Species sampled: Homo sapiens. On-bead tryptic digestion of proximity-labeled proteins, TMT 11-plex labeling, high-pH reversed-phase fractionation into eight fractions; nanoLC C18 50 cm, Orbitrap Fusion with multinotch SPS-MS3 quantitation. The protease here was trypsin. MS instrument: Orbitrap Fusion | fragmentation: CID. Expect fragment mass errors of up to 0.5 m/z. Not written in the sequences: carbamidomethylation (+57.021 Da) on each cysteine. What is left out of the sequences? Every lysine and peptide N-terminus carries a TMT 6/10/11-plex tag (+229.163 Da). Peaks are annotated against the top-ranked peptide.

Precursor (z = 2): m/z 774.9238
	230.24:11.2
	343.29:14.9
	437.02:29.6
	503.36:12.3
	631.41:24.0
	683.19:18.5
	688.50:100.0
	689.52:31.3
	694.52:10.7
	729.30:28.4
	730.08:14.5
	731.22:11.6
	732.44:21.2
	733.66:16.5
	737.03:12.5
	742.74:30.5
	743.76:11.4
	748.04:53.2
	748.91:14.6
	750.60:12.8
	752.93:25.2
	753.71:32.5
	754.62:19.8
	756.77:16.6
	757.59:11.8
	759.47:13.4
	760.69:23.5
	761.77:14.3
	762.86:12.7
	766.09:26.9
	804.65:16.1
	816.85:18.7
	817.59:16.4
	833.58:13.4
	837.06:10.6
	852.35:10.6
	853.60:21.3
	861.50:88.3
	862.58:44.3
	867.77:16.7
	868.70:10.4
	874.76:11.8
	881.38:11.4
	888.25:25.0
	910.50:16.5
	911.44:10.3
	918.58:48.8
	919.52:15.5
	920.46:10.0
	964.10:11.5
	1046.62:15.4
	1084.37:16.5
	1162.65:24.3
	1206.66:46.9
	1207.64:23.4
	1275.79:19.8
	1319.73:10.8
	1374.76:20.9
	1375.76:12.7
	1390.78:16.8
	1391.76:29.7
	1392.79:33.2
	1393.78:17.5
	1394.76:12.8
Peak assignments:
- b1, 343.29
- b2, 503.36
- b3 or y5, 631.41
- y6, 688.50
- y6+i, 689.52
- b4, 732.44
- precursor-18^2, 766.09
- y7, 817.59
- b5, 861.50
- b5+i, 862.58
- y8, 918.58
- y8+i, 919.52
- y9, 1046.62
- b8, 1162.65
- y10, 1206.66
- y10+i, 1207.64
- b9, 1275.79
- b10, 1374.76
- b10+i, 1375.76
Peptide matches: {"LCQTEGPFLVR": "99%"}
Monoisotopic mass: 1547.8333 Da | Error: -0.2 ppm | Matched intensity: 43% | Protein match: Sodium- and chloride-dependent taurine transporter (SLC6A6, P31641) | Location: 565-575 | Measured neutral mass: 1547.833 Da | Residues the ladder does not order: G6-F8